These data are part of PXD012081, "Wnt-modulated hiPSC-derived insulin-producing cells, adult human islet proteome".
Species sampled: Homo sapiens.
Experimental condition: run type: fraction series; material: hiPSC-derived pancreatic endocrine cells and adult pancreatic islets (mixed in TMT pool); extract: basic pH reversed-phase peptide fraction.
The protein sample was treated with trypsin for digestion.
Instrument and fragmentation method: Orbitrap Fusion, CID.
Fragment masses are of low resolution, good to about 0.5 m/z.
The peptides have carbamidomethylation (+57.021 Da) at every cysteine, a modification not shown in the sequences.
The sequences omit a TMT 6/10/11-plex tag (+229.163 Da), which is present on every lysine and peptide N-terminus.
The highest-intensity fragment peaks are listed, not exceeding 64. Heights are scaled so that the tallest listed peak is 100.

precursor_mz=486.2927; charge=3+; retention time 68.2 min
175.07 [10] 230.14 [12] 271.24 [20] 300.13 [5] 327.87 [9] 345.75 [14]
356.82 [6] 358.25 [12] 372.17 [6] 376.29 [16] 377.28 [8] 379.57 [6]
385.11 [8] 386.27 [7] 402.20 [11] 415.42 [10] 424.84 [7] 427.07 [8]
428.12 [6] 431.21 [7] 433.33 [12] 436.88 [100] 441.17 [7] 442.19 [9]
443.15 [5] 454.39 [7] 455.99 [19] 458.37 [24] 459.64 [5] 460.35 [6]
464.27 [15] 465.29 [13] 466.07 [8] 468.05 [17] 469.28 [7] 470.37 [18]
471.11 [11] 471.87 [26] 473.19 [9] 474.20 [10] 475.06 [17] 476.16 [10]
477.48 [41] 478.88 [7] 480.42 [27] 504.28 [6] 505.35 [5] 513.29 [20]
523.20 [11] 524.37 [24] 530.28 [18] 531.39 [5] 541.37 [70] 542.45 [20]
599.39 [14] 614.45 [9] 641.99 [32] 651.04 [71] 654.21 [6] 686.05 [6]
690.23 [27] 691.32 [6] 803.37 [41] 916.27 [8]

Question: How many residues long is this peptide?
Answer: 10 residues in total.

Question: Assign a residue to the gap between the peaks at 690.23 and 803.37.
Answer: The spacing of 113.14 matches leucine or isoleucine (L/I), whose residue mass is 113.08.

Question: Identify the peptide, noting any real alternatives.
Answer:
  NSVCIIPLRR (prob. 99%)

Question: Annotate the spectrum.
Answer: 175.07: y1+, 271.24: y4++, 327.87: y5++, 402.20: b5++, 431.21: b2+, 464.27: y7++, 480.42: precursor-H2O+++, 513.29: b3-NH3+, 524.37: y4-NH3+, 530.28: b3+, 531.39: b3+ M+1, 541.37: y4+, 542.45: y4+ M+1, 641.99: b9++, 654.21: y5+, 690.23: b4+, 691.32: b4+ M+1, 803.37: b5+

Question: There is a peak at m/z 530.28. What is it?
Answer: m/z: 530.28 | Ion: b3+ | Description: the first 3 residues (NSV), charge 1+